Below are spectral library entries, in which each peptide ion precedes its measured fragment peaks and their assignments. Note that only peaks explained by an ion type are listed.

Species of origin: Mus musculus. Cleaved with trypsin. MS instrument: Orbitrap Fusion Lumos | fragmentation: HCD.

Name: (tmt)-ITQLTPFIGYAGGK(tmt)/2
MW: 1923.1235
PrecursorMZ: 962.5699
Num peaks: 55
120.081 34 immonium F
136.076 21 immonium Y
217.133 74 int. PF-CO
230.113 63 int. TQ
230.170 745 intact tag
245.128 67 int. PF
315.259 244 a1
325.188 12 int. TQL-H2O
334.176 12 int. IGY
343.198 30 int. TQL
343.254 299 b1
346.176 35 int. TPF
358.212 18 int. PFI
376.276 136 y1
405.213 12 int. IGYA
415.233 27 int. PFIG
416.306 28 a2
426.291 26 b2-H2O
433.297 104 y2
444.244 21 int. TQLT
444.302 253 b2
490.318 304 y3
544.365 132 a3
554.349 91 b3-H2O
561.355 252 y4
572.360 661 b3
578.297 21 int. PFIGY
649.335 23 int. PFIGYA
657.449 173 a4
667.433 19 b4-H2O
685.444 508 b4
724.418 137 y5
758.496 116 a5
768.481 94 b5-H2O
781.440 597 y6
786.491 519 b5
894.523 237 y7
953.563 41 prec-H2O++
1002.617 79 a7
1030.611 154 b7
1041.591 95 y8
1115.701 43 a8
1138.643 999 y9
1143.695 92 b8
1200.717 48 b9
1221.677 18 y10-H2O
1239.692 241 y10
1334.763 15 y11-H2O
1335.783 21 a10
1352.775 80 y11
1363.779 49 b10
1434.820 24 b11
1463.803 19 y12-NH3
1480.832 42 y12
1581.879 105 y13
Estimated confidence: confident, 99%

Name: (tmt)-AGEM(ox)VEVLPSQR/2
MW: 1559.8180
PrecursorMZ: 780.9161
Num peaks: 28
175.119 47 y1
230.170 70 intact tag
273.212 31 a1
286.151 14 y2-NH3
301.207 38 b1
358.229 16 b2
373.183 11 y3-NH3
459.277 52 a3
470.236 69 y4-NH3
487.266 84 b3
570.308 34 b4-CH4SO
583.320 12 y5-NH3
600.346 26 y5
634.307 18 b4
669.377 30 b5-CH4SO
699.414 55 y6
733.375 14 b5
748.917 999 prec-CH4SO++
798.419 139 b6-CH4SO
828.457 34 y7
862.417 36 b6
897.487 119 b7-CH4SO
927.525 42 y8
961.485 30 b7
1010.567 162 y9-CH4SO
1074.568 22 b8
1139.604 14 y10-CH4SO
1196.625 88 y11-CH4SO
Estimated confidence: confident, 99%

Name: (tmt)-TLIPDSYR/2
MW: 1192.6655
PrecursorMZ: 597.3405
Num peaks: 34
136.076 190 immonium Y
158.092 121 y1-NH3
175.119 406 y1
185.092 20 int. PD-CO
213.087 92 int. PD
223.108 127 int. SY-CO
230.170 398 intact tag
251.103 49 int. SY
282.108 30 int. PDS-H2O
300.119 118 int. PDS
303.223 108 a1
321.156 90 y2-NH3
331.218 302 b1
338.182 47 y2
407.203 35 y3-H2O
408.188 51 y3-NH3
416.307 99 a2
425.214 999 y3
426.291 45 b2-H2O
444.302 638 b2
463.182 42 int. PDSY
523.214 38 y4-NH3
529.391 141 a3
540.241 19 y4
557.386 769 b3
588.334 65 prec-H2O++
620.267 245 y5-NH3
637.294 299 y5
750.377 97 y6
769.465 498 b5
828.500 28 a6
838.487 67 b6-H2O
856.496 140 b6
863.460 204 y7
Estimated confidence: confident, 99%